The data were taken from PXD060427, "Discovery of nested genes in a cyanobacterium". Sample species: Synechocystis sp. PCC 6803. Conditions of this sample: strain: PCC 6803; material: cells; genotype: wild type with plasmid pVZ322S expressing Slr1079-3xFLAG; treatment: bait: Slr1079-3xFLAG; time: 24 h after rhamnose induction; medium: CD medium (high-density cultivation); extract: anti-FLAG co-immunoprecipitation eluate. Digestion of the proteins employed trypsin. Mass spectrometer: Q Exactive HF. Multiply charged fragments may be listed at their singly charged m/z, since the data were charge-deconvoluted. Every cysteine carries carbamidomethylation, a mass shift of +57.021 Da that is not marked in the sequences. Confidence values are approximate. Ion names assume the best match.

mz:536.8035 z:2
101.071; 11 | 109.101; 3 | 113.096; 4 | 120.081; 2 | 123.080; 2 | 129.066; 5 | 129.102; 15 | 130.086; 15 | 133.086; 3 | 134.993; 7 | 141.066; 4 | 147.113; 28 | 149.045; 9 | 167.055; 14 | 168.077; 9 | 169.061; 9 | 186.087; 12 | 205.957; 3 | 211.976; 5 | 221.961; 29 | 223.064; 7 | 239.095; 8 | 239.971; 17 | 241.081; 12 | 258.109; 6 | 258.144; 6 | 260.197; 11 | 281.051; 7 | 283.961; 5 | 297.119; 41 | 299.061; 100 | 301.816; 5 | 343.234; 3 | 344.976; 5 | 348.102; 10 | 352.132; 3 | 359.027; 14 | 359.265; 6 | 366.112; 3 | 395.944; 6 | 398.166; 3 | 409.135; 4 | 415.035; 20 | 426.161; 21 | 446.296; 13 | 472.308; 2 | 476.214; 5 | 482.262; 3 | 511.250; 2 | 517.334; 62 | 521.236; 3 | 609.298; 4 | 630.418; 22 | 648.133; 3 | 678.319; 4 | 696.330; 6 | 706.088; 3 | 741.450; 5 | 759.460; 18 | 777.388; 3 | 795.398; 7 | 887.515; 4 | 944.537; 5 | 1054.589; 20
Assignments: 101.071 = a1 | 129.102 = y1-H2O | 130.086 = y1-NH3 | 147.113 = y1 | 168.077 = b2-H2O | 169.061 = b2-NH3 | 186.087 = b2 | 258.109 = int(QE) | 258.144 = int(ASV) | 260.197 = y2 | 297.119 = b3-NH3 | 359.265 = y3 | 426.161 = b4-NH3 | 446.296 = y4 | 517.334 = y5 | 609.298 = b6-H2O | 630.418 = y6 | 696.330 = b7-H2O | 741.450 = y7-H2O | 759.460 = y7 | 795.398 = b8-H2O | 887.515 = y8 | 944.537 = y9
Proposed sequence: QGQEIASVLK - 99%
PTMs: none
Molecular formula: C46H81N13O16
Theoretical neutral mass: 1071.5924 Da
Share of listed intensity explained: 48%
Cleavages seen: 9 of 9
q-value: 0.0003
Protein match: WD repeat-containing protein slr1409 (slr1409, P73594)
Neutral mass: 1071.592 Da